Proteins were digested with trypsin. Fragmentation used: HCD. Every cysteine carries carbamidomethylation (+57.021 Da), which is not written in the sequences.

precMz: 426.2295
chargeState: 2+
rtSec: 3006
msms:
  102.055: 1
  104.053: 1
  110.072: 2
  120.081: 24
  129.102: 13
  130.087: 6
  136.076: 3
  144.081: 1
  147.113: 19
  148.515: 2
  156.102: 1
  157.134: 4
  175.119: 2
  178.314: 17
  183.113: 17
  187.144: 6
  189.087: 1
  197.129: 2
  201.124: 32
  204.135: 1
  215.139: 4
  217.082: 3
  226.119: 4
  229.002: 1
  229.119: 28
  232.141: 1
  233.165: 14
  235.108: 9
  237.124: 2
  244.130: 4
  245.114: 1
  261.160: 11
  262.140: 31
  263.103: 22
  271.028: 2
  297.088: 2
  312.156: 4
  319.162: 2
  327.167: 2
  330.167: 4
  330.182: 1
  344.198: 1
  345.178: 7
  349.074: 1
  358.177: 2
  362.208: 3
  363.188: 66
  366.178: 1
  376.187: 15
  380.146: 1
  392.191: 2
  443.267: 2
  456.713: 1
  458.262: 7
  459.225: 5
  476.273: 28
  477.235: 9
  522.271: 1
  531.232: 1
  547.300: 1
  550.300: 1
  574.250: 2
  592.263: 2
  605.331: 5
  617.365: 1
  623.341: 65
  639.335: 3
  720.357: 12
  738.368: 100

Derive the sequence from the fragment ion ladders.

Since the precursor at m/z 426.2295 has charge 2+, its neutral mass is 850.444 Da.

For the y series, read from the C-terminus and start from water plus a proton (19.018):
y1 147.113: +128.095 = K
y2 262.140: +115.027 = D
y3 363.188: +101.048 = T
y4 476.273: +113.085 = L/I
y5 623.341: +147.068 = F
y6 738.368: +115.027 = D
From the final y ion to the whole peptide (MH+): 113.08 = L/I

In the b series, reading runs from the N-terminus and begins at a proton (1.007):
b2 229.119: +228.112 = possibly D + L/I, or E + V, or M + P (order not shown)
b3 376.187: +147.068 = F

The match is the peptide IDFLTDK. Its calculated mass is 850.444 Da. The mass differences alone cannot distinguish L from I.

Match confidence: 99%
Interpreted peaks:
147.113  y1 +K
262.140  y2 +D
363.188  y3 +T
476.273  y4 +L
623.341  y5 +F
738.368  y6 +D
229.119  b2 +ID
376.187  b3 +F
129.102  y1-H2O
130.087  y1-NH3
244.130  y2-H2O
245.114  y2-NH3
345.178  y3-H2O
458.262  y4-H2O
605.331  y5-H2O
720.357  y6-H2O
358.177  b3-H2O
201.124  a2
187.144  int. LT-CO
189.087  int. TD-CO
197.129  int. LT-H2O
215.139  int. LT
217.082  int. TD
233.165  int. FL-CO
235.108  int. DF-CO
261.160  int. FL
263.103  int. DF
312.156  int. LTD-H2O
330.167  int. LTD
344.198  int. FLT-H2O
362.208  int. FLT
477.235  int. DFLT
120.081  Imm-F